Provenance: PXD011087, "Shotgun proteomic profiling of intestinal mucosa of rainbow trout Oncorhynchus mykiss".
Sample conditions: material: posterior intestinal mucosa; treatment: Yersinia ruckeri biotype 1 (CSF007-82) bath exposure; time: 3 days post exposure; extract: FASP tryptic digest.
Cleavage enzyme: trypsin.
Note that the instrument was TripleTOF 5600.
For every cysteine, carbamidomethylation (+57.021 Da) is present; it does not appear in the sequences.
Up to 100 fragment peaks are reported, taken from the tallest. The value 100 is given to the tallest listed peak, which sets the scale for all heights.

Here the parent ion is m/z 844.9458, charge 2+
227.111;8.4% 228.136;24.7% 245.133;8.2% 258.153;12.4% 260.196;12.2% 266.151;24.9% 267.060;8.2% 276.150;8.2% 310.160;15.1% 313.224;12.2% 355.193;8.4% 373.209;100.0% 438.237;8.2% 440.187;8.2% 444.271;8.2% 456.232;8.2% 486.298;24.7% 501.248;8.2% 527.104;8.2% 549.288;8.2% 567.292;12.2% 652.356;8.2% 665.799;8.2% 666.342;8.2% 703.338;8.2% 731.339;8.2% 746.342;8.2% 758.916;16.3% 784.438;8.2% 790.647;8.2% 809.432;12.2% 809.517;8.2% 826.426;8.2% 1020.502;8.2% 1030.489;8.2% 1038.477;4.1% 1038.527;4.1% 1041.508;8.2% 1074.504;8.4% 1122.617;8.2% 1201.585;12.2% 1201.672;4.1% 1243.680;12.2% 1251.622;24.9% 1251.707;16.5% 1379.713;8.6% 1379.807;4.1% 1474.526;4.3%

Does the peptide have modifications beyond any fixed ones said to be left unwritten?
The answer is no.

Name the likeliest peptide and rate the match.
  ATHKEVVDSAYEVIK [99%]

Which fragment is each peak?
260.20,y2
809.43,y7
1122.62,y10
1251.62,y11
758.92,y13^2+
567.29,b5
1038.53,b10
1201.59,b11
549.29,b5-H2O
1020.50,b10-H2O